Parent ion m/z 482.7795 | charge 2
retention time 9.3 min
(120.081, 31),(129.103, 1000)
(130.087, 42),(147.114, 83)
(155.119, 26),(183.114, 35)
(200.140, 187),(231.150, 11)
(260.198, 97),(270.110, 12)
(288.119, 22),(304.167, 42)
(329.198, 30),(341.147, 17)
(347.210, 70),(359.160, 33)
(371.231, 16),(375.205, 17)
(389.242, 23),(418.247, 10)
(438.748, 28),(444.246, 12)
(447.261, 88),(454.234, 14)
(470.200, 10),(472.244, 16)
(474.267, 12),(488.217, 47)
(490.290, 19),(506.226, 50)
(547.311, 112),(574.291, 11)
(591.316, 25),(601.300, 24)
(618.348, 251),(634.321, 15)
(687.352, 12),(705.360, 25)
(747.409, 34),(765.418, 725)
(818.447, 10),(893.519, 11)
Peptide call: AKFAGTEIK [0.99]
Intensity explained: 90%
Backbone bonds with an ion: 8 of 8
Protein's organism: Acididesulfobacillus acetoxydans
Peaks accounted for: y(1) at 147.114, y(2) at 260.198, y(3) at 389.242, y(4) at 490.290, y(5) at 547.311, y(6) at 618.348, y(7) at 765.418, y(8) at 893.519, y(8)^2 at 447.261, b(2) at 200.140, b(3) at 347.210, b(4) at 418.247, b(7) at 705.360, b(8) at 818.447, y(1)-18 at 129.103, y(1)-17 at 130.087, y(3)-18 at 371.231, y(7)-18 at 747.409, y(8)-17^2 at 438.748, b(2)-17 at 183.114, b(3)-18 at 329.198, b(7)-18 at 687.352, p-17^2 at 474.267, internal-GTE-18 at 270.110, internal-GTE at 288.119, internal-AGTE at 359.160, F immonium at 120.081

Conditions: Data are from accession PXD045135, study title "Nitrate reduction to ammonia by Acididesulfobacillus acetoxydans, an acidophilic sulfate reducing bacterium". Organism of origin: Acididesulfobacillus acetoxydans. Sample conditions: strain: DSM 29876; material: cells; medium: anoxic basal medium with glycerol and yeast extract; time: mid-exponential phase; treatment: sulfate as electron acceptor (20 mM sulfate). Digested with trypsin. The peptide ions were fragmented by HCD; the mass spectrometer was Orbitrap Exploris 480.